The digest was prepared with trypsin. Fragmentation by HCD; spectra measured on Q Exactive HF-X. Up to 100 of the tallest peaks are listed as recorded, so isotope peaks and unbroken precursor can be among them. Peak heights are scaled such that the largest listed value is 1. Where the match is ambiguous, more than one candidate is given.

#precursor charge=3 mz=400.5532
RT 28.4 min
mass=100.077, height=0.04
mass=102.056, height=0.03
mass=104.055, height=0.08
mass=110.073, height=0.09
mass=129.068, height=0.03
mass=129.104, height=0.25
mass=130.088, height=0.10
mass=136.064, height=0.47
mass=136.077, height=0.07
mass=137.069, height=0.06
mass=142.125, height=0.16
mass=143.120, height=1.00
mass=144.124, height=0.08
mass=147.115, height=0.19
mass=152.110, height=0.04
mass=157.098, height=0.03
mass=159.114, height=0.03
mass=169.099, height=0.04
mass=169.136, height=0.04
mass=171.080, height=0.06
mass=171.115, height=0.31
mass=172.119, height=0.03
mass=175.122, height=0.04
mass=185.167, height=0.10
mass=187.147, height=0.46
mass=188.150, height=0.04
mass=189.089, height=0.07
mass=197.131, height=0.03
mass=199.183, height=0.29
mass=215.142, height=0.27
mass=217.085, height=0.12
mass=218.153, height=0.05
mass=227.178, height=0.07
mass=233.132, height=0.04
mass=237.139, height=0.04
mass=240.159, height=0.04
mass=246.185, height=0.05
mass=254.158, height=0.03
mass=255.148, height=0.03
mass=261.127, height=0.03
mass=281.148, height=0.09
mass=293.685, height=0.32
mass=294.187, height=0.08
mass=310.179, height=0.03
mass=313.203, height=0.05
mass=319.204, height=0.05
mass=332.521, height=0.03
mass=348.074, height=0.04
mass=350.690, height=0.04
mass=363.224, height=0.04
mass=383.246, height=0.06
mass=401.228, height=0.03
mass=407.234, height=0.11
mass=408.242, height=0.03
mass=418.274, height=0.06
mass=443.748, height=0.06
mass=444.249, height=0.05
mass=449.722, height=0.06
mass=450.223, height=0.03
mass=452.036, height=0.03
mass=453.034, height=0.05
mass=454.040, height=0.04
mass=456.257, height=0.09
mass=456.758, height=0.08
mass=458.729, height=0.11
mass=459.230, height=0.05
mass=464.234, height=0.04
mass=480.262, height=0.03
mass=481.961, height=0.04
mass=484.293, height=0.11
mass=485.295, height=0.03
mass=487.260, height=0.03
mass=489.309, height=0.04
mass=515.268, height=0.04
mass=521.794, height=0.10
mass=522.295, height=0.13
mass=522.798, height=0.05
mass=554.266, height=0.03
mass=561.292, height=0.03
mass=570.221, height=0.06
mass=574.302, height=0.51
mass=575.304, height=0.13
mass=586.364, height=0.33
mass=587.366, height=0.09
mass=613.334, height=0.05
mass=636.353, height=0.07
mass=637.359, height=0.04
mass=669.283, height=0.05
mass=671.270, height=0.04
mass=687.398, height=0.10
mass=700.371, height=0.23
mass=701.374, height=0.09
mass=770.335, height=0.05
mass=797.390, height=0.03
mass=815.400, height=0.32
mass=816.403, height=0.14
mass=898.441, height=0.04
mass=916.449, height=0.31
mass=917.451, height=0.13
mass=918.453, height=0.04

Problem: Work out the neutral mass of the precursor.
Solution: The neutral mass is 1198.638 Da, from (m/z − 1.00728) × 3.

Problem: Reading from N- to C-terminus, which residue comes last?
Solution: Lysine, i.e. K.

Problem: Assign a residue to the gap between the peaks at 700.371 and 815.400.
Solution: The distance between the peaks is 115.029, which fits the residue mass of aspartate (D), 115.027.

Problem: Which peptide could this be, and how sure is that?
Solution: AVITDSETHVK (confidence 99%)

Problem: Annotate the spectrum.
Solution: y1 147.115, y2 246.185, y3 383.246, y4 484.293, y5 613.334, y6 700.371, y6 2+ 350.690, y7 815.400, y8 916.449, y8 2+ 458.729, y9 2+ 515.268, b2 171.115, y1-H2O 129.104, y1-NH3 130.088, y7-H2O 797.390, y8-H2O 898.441, y8-H2O 2+ 449.722, a2 143.120, imm(E) 102.056, imm(H) 110.073, a2 M+1 144.124, b2 M+1 172.119, y8-H2O 2+ M+1 450.223, y8 2+ M+1 459.230, y4 M+1 485.295, y6 M+1 701.374, y7 M+1 816.403, y8 M+1 917.451, y8 M+2 918.453

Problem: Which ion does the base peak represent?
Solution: The ion observed at m/z 143.120 is a2. It represents the first 2 residues (AV), charge 1+, minus CO.

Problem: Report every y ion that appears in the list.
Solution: y1, y2, y3, y4, y5, y6, y7, y8 and y9.